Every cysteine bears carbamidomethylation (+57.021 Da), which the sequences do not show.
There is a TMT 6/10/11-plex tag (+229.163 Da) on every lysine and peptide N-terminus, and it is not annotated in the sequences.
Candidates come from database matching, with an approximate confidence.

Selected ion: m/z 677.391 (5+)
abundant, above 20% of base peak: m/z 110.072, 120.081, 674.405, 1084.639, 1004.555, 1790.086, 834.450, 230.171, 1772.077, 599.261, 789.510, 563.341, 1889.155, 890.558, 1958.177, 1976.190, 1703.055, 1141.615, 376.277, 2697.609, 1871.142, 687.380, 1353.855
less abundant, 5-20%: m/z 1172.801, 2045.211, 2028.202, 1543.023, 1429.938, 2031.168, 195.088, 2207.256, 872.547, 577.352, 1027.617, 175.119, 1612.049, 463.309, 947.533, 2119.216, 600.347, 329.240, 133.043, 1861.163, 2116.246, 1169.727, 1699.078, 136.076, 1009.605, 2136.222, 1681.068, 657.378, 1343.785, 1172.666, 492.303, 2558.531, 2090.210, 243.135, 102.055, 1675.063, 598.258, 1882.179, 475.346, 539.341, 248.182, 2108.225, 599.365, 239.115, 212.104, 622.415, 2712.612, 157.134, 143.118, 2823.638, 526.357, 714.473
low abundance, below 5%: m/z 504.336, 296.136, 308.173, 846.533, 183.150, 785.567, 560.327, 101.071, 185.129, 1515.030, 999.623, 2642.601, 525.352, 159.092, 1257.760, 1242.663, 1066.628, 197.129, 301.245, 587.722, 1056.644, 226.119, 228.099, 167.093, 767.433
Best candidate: KKLDSLGLCSVSCALEFIPNSK, probability 0.99
Modifications: only the fixed ones
Chemical formula: C139[13C]16H260N32[15N]4O42S2
Bonds covered: 13 of 21
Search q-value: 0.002
From protein: Translational activator of cytochrome c oxidase 1 (TACO1, Q9BSH4)
Measured neutral mass: 3381.919 Da
Marked peaks: y1 = 376.277; y2 = 463.309; y3 = 577.352; y4 = 674.405; b4 = 1172.801; b7 = 1429.938; b8 = 1543.023; b9 = 1703.055; b10 = 1790.086; b11 = 1889.155; b12 = 1976.190; b13 = 2136.222; b14 = 2207.256; y3-NH3 = 560.327; y4-NH3 = 657.378; b10-H2O = 1772.077; b11-H2O = 1871.142; b12-H2O = 1958.177; a8 = 1515.030; a9 = 1675.063; a11 = 1861.163; a13 = 2108.225; immonium E = 102.055; immonium F = 120.081; immonium C(cam) = 133.043; whole tag = 230.171

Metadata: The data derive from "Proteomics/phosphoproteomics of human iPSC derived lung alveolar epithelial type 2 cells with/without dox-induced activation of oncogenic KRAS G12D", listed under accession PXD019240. Organism: Homo sapiens. The sample: strain: iPSC line with NKX2-1 GFP and SFTPC tdTomato reporters; material: iPSC-derived alveolar epithelial type 2 cells; genotype: doxycycline-inducible KRAS G12D in AAVS1; extract: whole proteome; tmt mix: doxycycline vs vehicle. Peptides were produced with trypsin as the protease. The instrument used was Q Exactive HF-X. Fragment m/z values are singly charged equivalents where a charge could be assigned, and as recorded otherwise.